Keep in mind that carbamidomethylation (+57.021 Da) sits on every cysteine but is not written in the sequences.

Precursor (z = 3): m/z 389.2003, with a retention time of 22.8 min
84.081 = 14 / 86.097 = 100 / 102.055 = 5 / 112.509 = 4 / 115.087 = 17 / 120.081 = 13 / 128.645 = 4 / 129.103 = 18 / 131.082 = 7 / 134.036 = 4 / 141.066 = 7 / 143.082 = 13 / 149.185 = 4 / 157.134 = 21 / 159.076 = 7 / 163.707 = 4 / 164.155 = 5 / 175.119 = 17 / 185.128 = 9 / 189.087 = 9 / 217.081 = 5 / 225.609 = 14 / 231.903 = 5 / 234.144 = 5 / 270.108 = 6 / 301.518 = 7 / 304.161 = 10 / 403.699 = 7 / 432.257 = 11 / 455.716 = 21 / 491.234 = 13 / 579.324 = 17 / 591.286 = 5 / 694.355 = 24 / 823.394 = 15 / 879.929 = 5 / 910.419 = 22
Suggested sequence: IAASEDFKER
ID confidence: 0.99
Modifications: none
Chemical formula: C50H80N14O18
Theoretical neutral mass: 1164.5775 Da
Mass error: +1.3 ppm
Share of listed intensity explained: 80%
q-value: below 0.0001
Observed mass: 1164.579 Da
Order taken from the database: I1-A2
Marked peaks: L/I immonium (86.10) | y5 (694.36) | y7 (910.42) | a2 (157.13) | y7++ (455.72) | y1 (175.12) | int AA-CO (115.09) | y4 (579.32) | y6 (823.39) | K-NH3 immonium (84.08) | F immonium (120.08) | y8++ (491.23) | int AA (143.08) | y3 (432.26) | y2 (304.16) | b2 (185.13) | int SE-CO (189.09) | int AS-CO (131.08) | int AS (159.08) | int AS-H2O (141.07) | int SE (217.08) | E immonium (102.06)

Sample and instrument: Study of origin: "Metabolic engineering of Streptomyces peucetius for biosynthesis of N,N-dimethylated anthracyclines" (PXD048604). The specimen is from Streptomyces peucetius subsp. caesius. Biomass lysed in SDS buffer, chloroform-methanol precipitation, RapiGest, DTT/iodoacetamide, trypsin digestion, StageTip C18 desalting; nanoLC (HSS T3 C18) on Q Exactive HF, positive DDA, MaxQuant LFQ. The proteins underwent trypsin digestion. Instrument = Q Exactive HF; fragmentation = HCD.